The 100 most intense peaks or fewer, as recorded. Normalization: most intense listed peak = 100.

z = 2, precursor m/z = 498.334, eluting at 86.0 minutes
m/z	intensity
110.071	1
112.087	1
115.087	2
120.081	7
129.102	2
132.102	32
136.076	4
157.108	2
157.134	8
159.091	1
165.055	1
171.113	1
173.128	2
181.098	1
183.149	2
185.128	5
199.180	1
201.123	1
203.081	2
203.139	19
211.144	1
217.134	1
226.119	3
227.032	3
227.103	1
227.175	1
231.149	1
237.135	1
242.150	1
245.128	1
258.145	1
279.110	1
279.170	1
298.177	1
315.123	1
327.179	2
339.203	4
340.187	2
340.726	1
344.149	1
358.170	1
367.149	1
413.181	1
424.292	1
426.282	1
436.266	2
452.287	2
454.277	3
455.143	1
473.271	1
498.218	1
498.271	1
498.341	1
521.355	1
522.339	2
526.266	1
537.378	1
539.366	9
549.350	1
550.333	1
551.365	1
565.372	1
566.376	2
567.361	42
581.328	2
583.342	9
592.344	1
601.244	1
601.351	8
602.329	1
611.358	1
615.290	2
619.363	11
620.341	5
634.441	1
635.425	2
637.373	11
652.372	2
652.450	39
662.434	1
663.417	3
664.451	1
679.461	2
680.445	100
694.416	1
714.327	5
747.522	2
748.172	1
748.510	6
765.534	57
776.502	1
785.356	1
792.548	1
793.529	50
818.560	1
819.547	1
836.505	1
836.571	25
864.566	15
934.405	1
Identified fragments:
b6	680.445
a7	765.534
b7	793.529
b5	567.361
a6	652.450
y1	132.102
a8	836.571
y2	203.139
b8	864.566
a5	539.366
y2-H2O	185.128
b6-NH3	663.417
b4	454.277
internal LS-CO	173.128
b4-H2O	436.266
internal PL-CO	183.149
internal LL-CO	199.180
b7-NH3	776.502
internal PL	211.144
b6^2	340.726
b5-H2O	549.350
b6-H2O	662.434
b2-NH3	237.135
Imm-R-NH3	112.087
internal LS	201.123
internal LL	227.175
b5-NH3	550.333
a4	426.282
internal PLS	298.177
Interpretation: RPLSLLLAL
Confidence: 98%
Formula: C47H86N12O11; Calculated monoisotopic mass: 994.6539 Da; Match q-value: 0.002; Protein match: Protein jagged-1 (JAG1, P78504); Protein's organism: Homo sapiens; Order not shown by the fragments: R1-S4

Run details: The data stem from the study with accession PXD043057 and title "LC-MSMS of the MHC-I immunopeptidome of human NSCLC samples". The sample analysed here came from Homo sapiens. The sample: material: lung tumor tissue; clinical group: non-small cell lung carcinoma; extract: MHC class I immunoprecipitation (W6/32), eluted peptides. A protease was not used on the sample before the peptides were measured. These spectra were measured on orbitrap.